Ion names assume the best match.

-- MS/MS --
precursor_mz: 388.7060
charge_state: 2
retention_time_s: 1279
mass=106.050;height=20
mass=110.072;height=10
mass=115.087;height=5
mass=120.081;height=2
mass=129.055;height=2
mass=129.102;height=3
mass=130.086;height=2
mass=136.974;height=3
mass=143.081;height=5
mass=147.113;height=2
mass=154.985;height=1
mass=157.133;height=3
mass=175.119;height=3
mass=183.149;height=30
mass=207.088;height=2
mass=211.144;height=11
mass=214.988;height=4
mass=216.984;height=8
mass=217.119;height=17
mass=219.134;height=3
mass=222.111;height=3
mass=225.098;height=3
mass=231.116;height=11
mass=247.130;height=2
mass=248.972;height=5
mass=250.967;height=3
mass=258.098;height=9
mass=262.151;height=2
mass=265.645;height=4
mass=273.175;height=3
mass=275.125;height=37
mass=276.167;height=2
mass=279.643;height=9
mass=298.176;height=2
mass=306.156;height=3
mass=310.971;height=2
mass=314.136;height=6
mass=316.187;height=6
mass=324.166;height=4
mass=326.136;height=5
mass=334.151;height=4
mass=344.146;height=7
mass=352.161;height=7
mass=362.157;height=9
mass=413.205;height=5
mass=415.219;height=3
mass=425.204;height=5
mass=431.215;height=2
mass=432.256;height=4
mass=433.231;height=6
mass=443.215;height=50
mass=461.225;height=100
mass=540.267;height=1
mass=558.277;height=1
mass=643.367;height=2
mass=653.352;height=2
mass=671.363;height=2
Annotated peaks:
106.050  y1 +S
219.134  y2 +I
316.187  y3 +P
275.125  b2 +HH
362.157  b3 +S
461.225  b4 +V
231.116  b4(2+)
558.277  b5 +P
279.643  b5(2+)
671.363  b6 +I
298.176  y3-H2O
344.146  b3-H2O
443.215  b4-H2O
222.111  b4-H2O(2+)
540.267  b5-H2O
653.352  b6-H2O
247.130  a2
433.231  a4
643.367  a6
183.149  int. PI-CO
207.088  int. HS-H2O
211.144  int. PI
225.098  int. HS
306.156  int. HSV-H2O
324.166  int. HSV
110.072  imm H
Shortlist:
  HHSVPIS [95%]
Precursor error: -0.3 ppm | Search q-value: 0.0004 | From protein: Neurexin-3-beta (NRXN3, Q9HDB5) | Residues: 64-70 | Organism: Homo sapiens | Observed mass: 775.397 Da | Specificity: one end was not made by the enzyme

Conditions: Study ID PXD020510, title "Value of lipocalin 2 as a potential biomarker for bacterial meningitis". The origin of the sample is Homo sapiens. Sample details: material: cerebrospinal fluid. Digested with trypsin. The mass spectrometer was Q Exactive HF.